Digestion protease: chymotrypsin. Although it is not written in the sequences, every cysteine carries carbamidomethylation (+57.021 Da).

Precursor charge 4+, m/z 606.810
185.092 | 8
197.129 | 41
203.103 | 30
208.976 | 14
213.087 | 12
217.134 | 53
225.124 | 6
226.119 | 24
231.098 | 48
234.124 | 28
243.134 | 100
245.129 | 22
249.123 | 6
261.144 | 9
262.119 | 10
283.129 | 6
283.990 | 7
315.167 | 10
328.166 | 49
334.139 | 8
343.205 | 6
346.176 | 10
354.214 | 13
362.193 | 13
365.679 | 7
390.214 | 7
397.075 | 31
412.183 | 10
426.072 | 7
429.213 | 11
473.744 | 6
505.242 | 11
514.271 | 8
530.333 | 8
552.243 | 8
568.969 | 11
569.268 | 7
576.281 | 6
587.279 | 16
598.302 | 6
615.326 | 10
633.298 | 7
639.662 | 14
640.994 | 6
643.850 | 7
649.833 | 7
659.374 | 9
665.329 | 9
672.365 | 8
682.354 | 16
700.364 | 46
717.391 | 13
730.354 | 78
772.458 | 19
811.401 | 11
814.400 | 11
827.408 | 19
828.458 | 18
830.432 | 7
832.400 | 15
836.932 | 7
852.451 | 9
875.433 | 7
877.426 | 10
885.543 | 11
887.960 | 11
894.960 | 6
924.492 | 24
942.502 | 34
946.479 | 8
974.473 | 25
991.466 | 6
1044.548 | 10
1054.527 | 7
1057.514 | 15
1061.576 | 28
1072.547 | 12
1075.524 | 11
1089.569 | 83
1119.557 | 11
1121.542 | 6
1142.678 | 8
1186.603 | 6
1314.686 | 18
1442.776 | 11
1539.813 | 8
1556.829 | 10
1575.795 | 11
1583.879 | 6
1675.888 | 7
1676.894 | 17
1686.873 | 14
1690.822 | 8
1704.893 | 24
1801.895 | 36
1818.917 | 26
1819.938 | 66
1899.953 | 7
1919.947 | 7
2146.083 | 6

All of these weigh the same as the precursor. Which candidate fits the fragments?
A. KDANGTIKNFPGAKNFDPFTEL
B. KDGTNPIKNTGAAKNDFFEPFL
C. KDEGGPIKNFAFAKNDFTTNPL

Option: A; peptide: KDANGTIKNFPGAKNFDPFTEL.

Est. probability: 0.99
Fragment ions: 261.144 [y2+]; 362.193 [y3+]; 315.167 [b3+]; 429.213 [b4+]; 587.279 [b6+]; 700.364 [b7+]; 828.458 [b8+]; 942.502 [b9+]; 1089.569 [b10+]; 1314.686 [b13+]; 1442.776 [b14+]; 1556.829 [b15+]; 852.451 [b16++]; 1818.917 [b17+]; 243.134 [y2-H2O+]; 1819.938 [y16-H2O+]; 226.119 [b2-H2O+]; 412.183 [b4-NH3+]; 569.268 [b6-H2O+]; 682.354 [b7-H2O+]; 924.492 [b9-H2O+]; 1072.547 [b10-NH3+]; 1539.813 [b15-NH3+]; 1686.873 [b16-NH3+]; 1801.895 [b17-NH3+]; 2146.083 [b20-H2O+]; 672.365 [a7+]; 1061.576 [a10+]; 328.166 [internal PFT-H2O]; 346.176 [internal PFT]; 354.214 [internal PGAK]; 390.214 [internal KNF]; 505.242 [internal KNFD]; 615.326 [internal PGAKNF]